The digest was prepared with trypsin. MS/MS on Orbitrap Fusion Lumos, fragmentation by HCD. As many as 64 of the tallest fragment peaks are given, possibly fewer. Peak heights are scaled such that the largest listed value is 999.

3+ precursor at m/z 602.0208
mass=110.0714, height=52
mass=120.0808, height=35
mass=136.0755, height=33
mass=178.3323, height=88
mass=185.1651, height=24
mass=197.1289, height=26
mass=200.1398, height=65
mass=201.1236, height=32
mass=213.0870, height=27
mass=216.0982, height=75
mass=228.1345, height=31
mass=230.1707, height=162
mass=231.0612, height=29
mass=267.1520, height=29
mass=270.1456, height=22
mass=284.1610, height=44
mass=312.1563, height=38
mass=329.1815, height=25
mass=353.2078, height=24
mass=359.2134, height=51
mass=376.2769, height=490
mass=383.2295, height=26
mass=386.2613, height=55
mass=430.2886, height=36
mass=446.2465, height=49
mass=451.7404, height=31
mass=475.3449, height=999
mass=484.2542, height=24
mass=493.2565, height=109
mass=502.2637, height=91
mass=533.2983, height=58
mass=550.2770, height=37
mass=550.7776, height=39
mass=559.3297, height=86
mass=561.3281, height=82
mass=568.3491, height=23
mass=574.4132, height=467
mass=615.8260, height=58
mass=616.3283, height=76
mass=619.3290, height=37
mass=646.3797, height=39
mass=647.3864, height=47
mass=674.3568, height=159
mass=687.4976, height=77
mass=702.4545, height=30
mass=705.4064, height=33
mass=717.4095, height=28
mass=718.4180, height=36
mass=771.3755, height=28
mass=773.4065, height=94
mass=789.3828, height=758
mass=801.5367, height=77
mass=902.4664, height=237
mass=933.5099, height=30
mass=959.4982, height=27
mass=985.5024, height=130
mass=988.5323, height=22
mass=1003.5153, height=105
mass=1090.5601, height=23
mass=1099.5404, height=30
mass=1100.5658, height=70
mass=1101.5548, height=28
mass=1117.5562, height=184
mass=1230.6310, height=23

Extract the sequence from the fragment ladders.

A precursor at m/z 602.0208 with charge 3+ means a neutral mass of 1803.041 Da.

Here is the y series, read from the C-terminus and starting from water plus a proton (19.018):
y1 376.2769: +357.2591 = K(+229.16)
y2 475.3449: +99.0680 = V
y3 574.4132: +99.0683 = V
y4 687.4976: +113.0844 = L/I
y5 801.5367: +114.0391 = N
From the last y ion to the whole peptide (MH+): 1002.51 = an unassigned stretch

b fragments, read from the N-terminus, starting with one proton (1.007):
b1 359.2134: +358.2061 = E with the terminal +229.16
b2 446.2465: +87.0331 = S
b3 559.3297: +113.0832 = L/I
b4 674.3568: +115.0271 = D
b5 789.3828: +115.0260 = D
b6 902.4664: +113.0836 = L/I
b7 1003.5153: +101.0489 = T
b8 1117.5562: +114.0409 = N

Spectrum assigned to [TMT6plex]-ESLDDLTNLVVK[TMT6plex] (calc. 1803.040 Da). Caveat: nothing in these steps tells L from I.

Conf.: 99%
Peak identities: internal NL-CO at 200.1398, internal SL at 201.1236, internal TN at 216.0982, internal NL at 228.1345, tag ion at 230.1707, internal DD at 231.0612, internal LTN at 329.1815, b1 at 359.2134, y1 at 376.2769, b2 at 446.2465, y2 at 475.3449, b3 at 559.3297, y3 at 574.4132, b4 at 674.3568, y4 at 687.4976, b5-H2O at 771.3755, b5 at 789.3828, y5 at 801.5367, b6 at 902.4664, b7-H2O at 985.5024, b7 at 1003.5153, b8-H2O at 1099.5404, b8 at 1117.5562